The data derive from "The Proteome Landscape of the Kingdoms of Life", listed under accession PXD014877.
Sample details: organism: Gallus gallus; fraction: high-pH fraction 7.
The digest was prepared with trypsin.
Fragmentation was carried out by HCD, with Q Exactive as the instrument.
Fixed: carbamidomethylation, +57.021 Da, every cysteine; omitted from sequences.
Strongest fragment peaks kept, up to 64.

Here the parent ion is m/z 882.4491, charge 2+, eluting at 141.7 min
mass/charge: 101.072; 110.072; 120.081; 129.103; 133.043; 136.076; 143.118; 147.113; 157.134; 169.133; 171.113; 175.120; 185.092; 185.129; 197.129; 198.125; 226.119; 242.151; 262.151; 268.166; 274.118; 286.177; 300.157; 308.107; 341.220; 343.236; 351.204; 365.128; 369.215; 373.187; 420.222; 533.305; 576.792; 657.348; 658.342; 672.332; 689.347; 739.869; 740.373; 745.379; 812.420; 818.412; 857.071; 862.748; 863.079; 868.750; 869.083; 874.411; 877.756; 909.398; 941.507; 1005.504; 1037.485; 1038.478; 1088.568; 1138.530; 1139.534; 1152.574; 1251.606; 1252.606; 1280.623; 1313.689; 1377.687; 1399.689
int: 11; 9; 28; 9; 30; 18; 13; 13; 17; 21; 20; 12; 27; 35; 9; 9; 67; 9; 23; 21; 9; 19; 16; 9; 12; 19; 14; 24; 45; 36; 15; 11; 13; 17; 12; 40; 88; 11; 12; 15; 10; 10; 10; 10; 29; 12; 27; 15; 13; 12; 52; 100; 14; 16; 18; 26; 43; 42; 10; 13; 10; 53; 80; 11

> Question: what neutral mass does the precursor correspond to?
First m/z − 1.00728, then × 2: 1762.884 Da.

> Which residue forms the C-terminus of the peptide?
It is arginine (R).

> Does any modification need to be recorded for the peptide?
Yes, list oxidation on M10.

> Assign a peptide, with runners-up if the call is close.
IATTPQFPDM(ox)ILSASR (99%)

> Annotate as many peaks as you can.
175.120 = y1; 262.151 = y2; 420.222 = y4; 533.305 = y5; 1005.504 = y9; 1152.574 = y10; 576.792 = y10(2+); 1280.623 = y11; 1377.687 = y12; 689.347 = y12(2+); 739.869 = y13(2+); 185.129 = b2; 286.177 = b3; 941.507 = y9-CH4SO; 1088.568 = y10-CH4SO; 1313.689 = y12-CH4SO; 657.348 = y12-CH4SO(2+); 268.166 = b3-H2O; 369.215 = b4-H2O; 157.134 = a2; 300.157 = int. TTP; 373.187 = int. PQF; 101.072 = imm Q; 120.081 = imm F; 740.373 = y13(2+) M+1

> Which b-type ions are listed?
b2 and b3.

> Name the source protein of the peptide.
Small ribosomal subunit protein RACK1 (gnb2l1, O42248, Danio rerio), residues 21 to 36 (not unique: other genes encoding it, 4).

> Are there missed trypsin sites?
Missed cleavages: none.